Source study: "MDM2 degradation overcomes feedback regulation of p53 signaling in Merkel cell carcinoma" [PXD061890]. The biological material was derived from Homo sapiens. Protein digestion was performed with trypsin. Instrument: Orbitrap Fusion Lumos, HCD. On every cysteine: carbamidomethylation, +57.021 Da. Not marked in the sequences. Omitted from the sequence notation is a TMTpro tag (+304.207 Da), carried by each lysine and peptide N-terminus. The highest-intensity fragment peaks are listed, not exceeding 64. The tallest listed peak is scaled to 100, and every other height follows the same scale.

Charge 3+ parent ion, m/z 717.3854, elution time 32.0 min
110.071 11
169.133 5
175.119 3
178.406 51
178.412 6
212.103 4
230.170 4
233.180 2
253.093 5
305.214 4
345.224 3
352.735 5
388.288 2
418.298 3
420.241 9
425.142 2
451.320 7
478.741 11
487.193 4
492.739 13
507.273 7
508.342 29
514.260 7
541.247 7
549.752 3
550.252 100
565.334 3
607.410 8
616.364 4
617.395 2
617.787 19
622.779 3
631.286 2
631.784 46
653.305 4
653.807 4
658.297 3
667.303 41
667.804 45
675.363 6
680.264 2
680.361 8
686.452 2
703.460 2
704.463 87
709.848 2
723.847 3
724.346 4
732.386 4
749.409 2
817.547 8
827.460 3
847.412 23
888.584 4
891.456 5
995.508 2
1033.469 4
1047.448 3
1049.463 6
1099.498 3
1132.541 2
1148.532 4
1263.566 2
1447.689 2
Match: DSPAGDHDYALPVGK, high
Mods: only the fixed ones; Chemical formula: C83[13C]14H150N20[15N]4O30; Calculated monoisotopic mass: 2149.1301 Da; Mass error: +2.0 ppm; Explained intensity: 72%; Backbone bonds with an ion: 13 of 14; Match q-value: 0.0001; Protein: CREB/ATF bZIP transcription factor (CREBZF, Q9NS37); Residues: 298-312; Organism: Homo sapiens
Annotation:
110.071 11 imm(H)
169.133 5 none
175.119 3 none
178.406 51 none
178.412 6 none
212.103 4 none
230.170 4 none
233.180 2 none
253.093 5 int DH
305.214 4 intact tag
345.224 3 none
352.735 5 y4(2+)
388.288 2 none
418.298 3 none
420.241 9 b1
425.142 2 int GDHD
451.320 7 y1
478.741 11 none
487.193 4 int HDYA
492.739 13 b7(2+)
507.273 7 b2
508.342 29 y2
514.260 7 none
541.247 7 b8-H2O(2+)
549.752 3 none
550.252 100 b8(2+)
565.334 3 none
607.410 8 y3
616.364 4 none
617.395 2 none
617.787 19 none
622.779 3 b9-H2O(2+)
631.286 2 none
631.784 46 b9(2+)
653.305 4 none
653.807 4 none
658.297 3 b10-H2O(2+)
667.303 41 b10(2+)
667.804 45 b10(2+)+i
675.363 6 b4
680.264 2 none
680.361 8 none
686.452 2 y4-H2O
703.460 2 none
704.463 87 y4
709.848 2 none
723.847 3 b11(2+)
724.346 4 b11(2+)+i
732.386 4 b5
749.409 2 none
817.547 8 y5
827.460 3 none
847.412 23 b6
888.584 4 y6
891.456 5 none
995.508 2 none
1033.469 4 none
1047.448 3 none
1049.463 6 none
1099.498 3 b8
1132.541 2 none
1148.532 4 none
1263.566 2 none
1447.689 2 none